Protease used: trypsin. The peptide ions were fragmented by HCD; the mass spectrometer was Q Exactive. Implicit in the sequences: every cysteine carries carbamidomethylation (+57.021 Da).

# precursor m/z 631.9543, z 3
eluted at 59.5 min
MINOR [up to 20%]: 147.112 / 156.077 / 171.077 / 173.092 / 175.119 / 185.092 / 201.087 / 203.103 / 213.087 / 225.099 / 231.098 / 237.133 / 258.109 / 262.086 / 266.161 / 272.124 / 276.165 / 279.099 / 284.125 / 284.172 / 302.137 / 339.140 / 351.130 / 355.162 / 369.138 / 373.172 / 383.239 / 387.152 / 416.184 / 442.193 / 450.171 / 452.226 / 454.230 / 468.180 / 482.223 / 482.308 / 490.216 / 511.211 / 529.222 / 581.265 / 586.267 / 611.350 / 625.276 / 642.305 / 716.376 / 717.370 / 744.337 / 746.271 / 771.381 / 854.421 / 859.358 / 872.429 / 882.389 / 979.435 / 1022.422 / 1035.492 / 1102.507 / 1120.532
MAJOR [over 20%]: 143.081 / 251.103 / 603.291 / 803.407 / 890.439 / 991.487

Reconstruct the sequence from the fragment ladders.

The precursor m/z of 631.9543 at charge 3+ translates to a neutral mass of 1892.841 Da.

y series (read from the C-terminus; start 19.018, water plus a proton):
y1 147.112: +128.094 = K
y2 284.172: +137.060 = H
y3 383.239: +99.067 = V
y4 482.308: +99.069 = V
y5 611.350: +129.042 = E
y6 771.381: +160.031 = C(+57.02)
y7 872.429: +101.048 = T
y8 1035.492: +163.063 = Y
Whole peptide (MH+) minus the last y ion: 858.36 = unidentified residues

Reading the b ions from the N-terminus, with a proton (1.007) as the start:
b2 279.099: +278.092 = a gap, perhaps D + Y, or F + M, or M + M(+15.99)
b? 746.271: +467.172 = unidentified residues
b? 859.358: +113.087 = L/I
b? 1022.422: +163.064 = Y

Putting the steps together: [278.092][467.172]LYTCEVVHK. This is not a full sequence. L = Leu or Ile.

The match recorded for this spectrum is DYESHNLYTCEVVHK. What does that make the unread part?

278.092 Da is DY, whose residues add up to 278.090.
467.172 Da is ESHN, whose residues add up to 467.176.
Whole peptide: calculated 1892.836 Da, measured 1892.841.

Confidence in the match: very strong, 99%
Peak annotations: 147.112 -> y1; 284.172 -> y2; 383.239 -> y3; 482.308 -> y4; 611.350 -> y5; 771.381 -> y6; 872.429 -> y7; 1035.492 -> y8; 279.099 -> b2; 746.271 -> b6; 859.358 -> b7; 1022.422 -> b8; 266.161 -> y2-H2O; 854.421 -> y7-H2O; 251.103 -> a2; 339.140 -> int SHN; 452.226 -> int SHNL; 468.180 -> int ESHN